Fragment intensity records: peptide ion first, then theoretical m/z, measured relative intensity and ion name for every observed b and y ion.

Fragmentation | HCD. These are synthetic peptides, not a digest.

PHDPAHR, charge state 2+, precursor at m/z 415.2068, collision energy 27
Ion at 732.354, int. 11.0 = y6
Ion at 595.295, int. 43.0 = y5
Ion at 480.268, int. 100.0 = y4
Ion at 366.680, int. 67.0 = y6^2
Ion at 350.146, int. 17.0 = b3
Ion at 235.119, int. 55.0 = b2
Ion at 175.119, int. 14.0 = y1